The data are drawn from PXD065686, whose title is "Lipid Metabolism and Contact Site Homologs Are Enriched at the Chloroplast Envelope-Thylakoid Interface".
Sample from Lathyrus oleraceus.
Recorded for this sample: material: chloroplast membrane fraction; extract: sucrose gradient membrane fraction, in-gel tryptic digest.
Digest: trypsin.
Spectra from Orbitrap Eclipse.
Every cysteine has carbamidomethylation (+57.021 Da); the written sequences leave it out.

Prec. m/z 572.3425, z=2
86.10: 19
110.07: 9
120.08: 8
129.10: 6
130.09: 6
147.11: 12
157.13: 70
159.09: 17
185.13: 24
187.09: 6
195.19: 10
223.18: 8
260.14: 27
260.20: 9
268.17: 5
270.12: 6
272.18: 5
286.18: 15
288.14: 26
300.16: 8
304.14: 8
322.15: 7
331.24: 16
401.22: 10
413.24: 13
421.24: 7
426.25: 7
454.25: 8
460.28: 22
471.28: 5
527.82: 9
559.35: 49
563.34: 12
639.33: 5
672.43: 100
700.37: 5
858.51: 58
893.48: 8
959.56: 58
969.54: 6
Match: ALTWLVEALK (almost certain)
Chemical formula: C55H90N12O14; Precursor error: +0.4 ppm; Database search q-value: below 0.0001; Protein: Septum site-determining protein minD chloroplastic (KIW84_012691, A0A9D5GWZ4); Location: 159-168; Taxon: Pisum sativum; Observed mass: 1142.670 Da; Stretches of unproven order: A1-L2
Peak assignments:
- 672.43: y6
- 157.13: a2
- 959.56: y8
- 858.51: y7
- 559.35: y5
- 260.14: TW-CO internal
- 288.14: TW internal
- 185.13: b2
- 460.28: y4
- 86.10: immonium L/I
- 159.09: immonium W
- 331.24: y3
- 286.18: b3
- 413.24: LVEA internal
- 147.11: y1
- 563.34: parent-H2O 2+
- 401.22: LTW internal
- 527.82: y9-H2O 2+
- 260.20: y2
- 454.25: b4-H2O
- 421.24: y7-NH3 2+
- 129.10: y1-H2O
- 130.09: y1-NH3
- 270.12: TW-H2O internal
- 268.17: b3-H2O
- 471.28: y8-H2O 2+